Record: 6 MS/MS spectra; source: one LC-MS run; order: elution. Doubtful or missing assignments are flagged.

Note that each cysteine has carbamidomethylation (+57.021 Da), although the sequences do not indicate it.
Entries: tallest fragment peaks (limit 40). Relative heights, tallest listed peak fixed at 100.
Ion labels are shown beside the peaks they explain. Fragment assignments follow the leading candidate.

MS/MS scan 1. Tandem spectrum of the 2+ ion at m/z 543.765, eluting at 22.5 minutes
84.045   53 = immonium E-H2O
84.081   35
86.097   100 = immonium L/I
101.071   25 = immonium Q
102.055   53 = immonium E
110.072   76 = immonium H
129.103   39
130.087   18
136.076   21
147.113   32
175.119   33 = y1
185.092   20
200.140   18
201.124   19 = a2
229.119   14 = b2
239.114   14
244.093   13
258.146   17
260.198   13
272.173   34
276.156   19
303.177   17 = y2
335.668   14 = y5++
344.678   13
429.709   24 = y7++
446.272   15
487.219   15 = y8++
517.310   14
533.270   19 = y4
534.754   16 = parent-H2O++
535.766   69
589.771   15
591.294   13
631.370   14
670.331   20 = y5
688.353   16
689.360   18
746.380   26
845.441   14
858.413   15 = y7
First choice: IDSTHTEQR (firm, 99%)
Taxon: Mus musculus
Neutral mass: 1085.515 Da

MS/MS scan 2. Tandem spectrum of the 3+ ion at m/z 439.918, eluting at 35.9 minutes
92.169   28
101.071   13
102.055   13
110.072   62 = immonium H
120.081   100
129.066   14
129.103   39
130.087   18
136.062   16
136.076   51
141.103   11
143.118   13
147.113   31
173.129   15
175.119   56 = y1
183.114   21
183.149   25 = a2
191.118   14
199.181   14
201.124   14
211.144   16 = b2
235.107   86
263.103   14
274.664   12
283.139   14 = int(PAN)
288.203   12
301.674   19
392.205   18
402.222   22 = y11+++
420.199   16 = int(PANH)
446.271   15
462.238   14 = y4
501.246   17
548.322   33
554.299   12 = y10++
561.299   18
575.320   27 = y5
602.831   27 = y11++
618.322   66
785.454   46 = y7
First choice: LPANHPLLTGQ(deam)R (good, 95%)
Taxon: Mus musculus
Neutral mass: 1316.732 Da

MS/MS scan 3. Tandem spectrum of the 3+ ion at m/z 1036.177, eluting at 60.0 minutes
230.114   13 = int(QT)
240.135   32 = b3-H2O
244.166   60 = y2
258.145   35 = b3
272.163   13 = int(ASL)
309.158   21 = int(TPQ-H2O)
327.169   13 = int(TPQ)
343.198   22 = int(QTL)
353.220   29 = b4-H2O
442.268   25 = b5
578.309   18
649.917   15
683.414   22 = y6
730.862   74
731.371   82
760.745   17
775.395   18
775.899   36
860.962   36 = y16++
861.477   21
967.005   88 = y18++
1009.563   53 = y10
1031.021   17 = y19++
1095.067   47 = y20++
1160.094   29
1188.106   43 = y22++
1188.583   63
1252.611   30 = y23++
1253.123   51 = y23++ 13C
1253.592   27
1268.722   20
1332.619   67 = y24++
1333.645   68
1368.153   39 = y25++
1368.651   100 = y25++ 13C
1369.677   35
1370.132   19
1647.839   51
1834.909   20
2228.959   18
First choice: VASLACEGEQQPDTRPEDLPGATPQTLPK with an M+1 precursor (good, 90%)
Taxon: Mus musculus
Neutral mass: 3105.509 Da (M+1 peak)

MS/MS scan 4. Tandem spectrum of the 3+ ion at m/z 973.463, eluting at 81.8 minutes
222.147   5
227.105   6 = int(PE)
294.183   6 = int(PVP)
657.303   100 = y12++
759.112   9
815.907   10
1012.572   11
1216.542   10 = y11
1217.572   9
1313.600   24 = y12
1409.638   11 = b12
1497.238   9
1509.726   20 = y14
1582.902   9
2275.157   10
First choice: LLSQEEGEYFNVPVPPEGSEGNEELR (speculative, 35%) or anything else (fair, 65%)
Neutral mass: 2917.367 Da

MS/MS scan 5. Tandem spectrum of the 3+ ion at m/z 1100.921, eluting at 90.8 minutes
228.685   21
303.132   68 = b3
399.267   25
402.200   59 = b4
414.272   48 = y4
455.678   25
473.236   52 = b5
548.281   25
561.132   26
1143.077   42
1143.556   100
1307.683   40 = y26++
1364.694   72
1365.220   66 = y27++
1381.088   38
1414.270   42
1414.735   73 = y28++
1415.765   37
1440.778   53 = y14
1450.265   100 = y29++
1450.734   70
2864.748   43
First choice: STNVAVDSGGFDELGGLLKPTVASQN(deam)QSLPVAK (speculative, 30%) or STNVAVDSGGFDELGGLLKPTVASQ(deam)NQSLPVAK (speculative, 15%) or STNVAVDSGGFDELGGLLKPTVASQNQ(deam)SLPVAK (speculative, 15%) or anything else (tentative, 40%)
These differ only in where the modification sits.
Neutral mass: 3299.741 Da

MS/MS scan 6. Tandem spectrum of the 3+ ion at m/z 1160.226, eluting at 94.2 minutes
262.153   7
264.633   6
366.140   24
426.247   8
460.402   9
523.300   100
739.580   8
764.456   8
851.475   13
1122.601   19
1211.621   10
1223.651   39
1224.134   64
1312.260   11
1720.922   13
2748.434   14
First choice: none found
Neutral mass: 3477.656 Da

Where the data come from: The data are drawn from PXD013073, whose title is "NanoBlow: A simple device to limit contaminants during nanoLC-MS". The sample was taken from Mus musculus. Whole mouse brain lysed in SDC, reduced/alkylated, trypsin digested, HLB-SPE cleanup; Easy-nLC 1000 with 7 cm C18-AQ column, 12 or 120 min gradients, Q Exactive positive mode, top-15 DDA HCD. Sample conditions: material: brain tryptic digest; dose: 100 ng peptide injected. For digestion, trypsin was used. Mass spectrometer Q Exactive, fragmentation HCD.